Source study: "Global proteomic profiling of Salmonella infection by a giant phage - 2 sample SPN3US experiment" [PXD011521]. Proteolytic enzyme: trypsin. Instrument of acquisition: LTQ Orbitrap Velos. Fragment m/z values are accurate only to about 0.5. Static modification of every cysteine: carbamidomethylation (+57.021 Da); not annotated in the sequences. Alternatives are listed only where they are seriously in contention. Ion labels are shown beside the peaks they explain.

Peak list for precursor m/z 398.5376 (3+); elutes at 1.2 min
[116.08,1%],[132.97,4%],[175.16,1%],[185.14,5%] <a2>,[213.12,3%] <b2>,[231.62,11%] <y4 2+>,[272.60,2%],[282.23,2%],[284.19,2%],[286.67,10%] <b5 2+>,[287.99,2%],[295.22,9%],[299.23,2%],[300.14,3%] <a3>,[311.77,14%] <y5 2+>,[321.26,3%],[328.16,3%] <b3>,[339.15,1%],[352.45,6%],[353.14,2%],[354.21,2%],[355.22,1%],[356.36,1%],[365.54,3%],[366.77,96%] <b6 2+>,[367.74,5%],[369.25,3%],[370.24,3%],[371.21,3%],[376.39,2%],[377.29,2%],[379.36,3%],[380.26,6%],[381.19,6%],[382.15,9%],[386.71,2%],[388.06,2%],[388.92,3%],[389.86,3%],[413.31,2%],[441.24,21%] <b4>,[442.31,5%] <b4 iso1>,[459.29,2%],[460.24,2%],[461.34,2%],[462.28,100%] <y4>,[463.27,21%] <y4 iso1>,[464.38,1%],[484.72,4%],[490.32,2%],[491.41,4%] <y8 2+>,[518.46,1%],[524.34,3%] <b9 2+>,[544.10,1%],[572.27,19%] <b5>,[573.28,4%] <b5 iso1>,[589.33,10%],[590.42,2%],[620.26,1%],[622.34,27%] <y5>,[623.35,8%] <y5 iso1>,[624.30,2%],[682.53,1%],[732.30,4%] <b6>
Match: VIDLMCPFAK
Match probability: 0.99
Other contenders: none found
Elemental formula: C54H88N12O14S2
Intensity explained: 73%
Backbone bonds with an ion: 6 of 9
Measured neutral mass: 1192.591 Da
Stretches of unproven order: V1-I2, P7-A9